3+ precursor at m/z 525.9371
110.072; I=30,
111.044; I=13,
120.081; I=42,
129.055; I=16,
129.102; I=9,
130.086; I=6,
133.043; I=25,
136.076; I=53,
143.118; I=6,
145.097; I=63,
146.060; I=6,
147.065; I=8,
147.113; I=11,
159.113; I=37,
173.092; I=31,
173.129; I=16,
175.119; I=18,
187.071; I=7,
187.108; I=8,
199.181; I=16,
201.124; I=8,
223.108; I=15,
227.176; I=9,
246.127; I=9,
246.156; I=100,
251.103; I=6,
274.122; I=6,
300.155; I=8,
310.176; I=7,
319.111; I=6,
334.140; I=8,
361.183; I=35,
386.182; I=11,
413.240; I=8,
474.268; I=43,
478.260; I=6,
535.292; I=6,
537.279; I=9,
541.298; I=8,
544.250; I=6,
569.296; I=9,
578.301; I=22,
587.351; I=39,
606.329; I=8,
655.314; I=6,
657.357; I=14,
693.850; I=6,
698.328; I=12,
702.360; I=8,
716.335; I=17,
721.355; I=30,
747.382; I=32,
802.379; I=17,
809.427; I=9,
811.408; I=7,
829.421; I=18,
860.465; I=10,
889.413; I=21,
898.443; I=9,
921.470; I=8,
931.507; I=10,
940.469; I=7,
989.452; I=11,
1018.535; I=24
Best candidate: TATFHSALC[+57.0215]LLDAR, very strong, 99%
Modified residues: carbamidomethylation on C9; Intensity explained: 63%; Bond coverage: 11 of 13; Protein's organism: Cupriavidus necator; Measured neutral mass: 1574.789 Da; Order not fixed by the main ion series: T1-A2, T3-F4
Peak annotations:
110.072; I=30 = imm. H,
111.044; I=13 = unknown,
120.081; I=42 = imm. F,
129.055; I=16 = unknown,
129.102; I=9 = unknown,
130.086; I=6 = unknown,
133.043; I=25 = imm. C(cam),
136.076; I=53 = unknown,
143.118; I=6 = unknown,
145.097; I=63 = a2,
146.060; I=6 = unknown,
147.065; I=8 = unknown,
147.113; I=11 = unknown,
159.113; I=37 = unknown,
173.092; I=31 = b2,
173.129; I=16 = unknown,
175.119; I=18 = y1,
187.071; I=7 = DA internal,
187.108; I=8 = unknown,
199.181; I=16 = LL-CO internal,
201.124; I=8 = unknown,
223.108; I=15 = unknown,
227.176; I=9 = LL internal,
246.127; I=9 = LC[+57.0215]-CO internal,
246.156; I=100 = y2,
251.103; I=6 = unknown,
274.122; I=6 = LC[+57.0215] internal,
300.155; I=8 = LDA internal,
310.176; I=7 = unknown,
319.111; I=6 = unknown,
334.140; I=8 = unknown,
361.183; I=35 = y3,
386.182; I=11 = TFH internal,
413.240; I=8 = LLDA internal,
474.268; I=43 = y4,
478.260; I=6 = unknown,
535.292; I=6 = unknown,
537.279; I=9 = unknown,
541.298; I=8 = unknown,
544.250; I=6 = unknown,
569.296; I=9 = y10-H2O^2+,
578.301; I=22 = y10^2+,
587.351; I=39 = y5,
606.329; I=8 = unknown,
655.314; I=6 = unknown,
657.357; I=14 = unknown,
693.850; I=6 = y12-NH3^2+,
698.328; I=12 = b7-H2O,
702.360; I=8 = y12^2+,
716.335; I=17 = b7,
721.355; I=30 = unknown,
747.382; I=32 = y6,
802.379; I=17 = unknown,
809.427; I=9 = unknown,
811.408; I=7 = b8-H2O,
829.421; I=18 = b8,
860.465; I=10 = y7,
889.413; I=21 = unknown,
898.443; I=9 = unknown,
921.470; I=8 = unknown,
931.507; I=10 = y8,
940.469; I=7 = unknown,
989.452; I=11 = b9,
1018.535; I=24 = y9

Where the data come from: Sample from Cupriavidus necator H16. Recorded for this sample: strain: H16 (DSM 428); genome: GCA_000009285.2; material: whole cells; setting: chemostat steady state; medium: minimal medium, ammonium limitation (fructose carbon source); dilution rate: 0.25 per hour. Peptides were produced with trypsin as the protease. MS/MS on Q Exactive HF, fragmentation by HCD.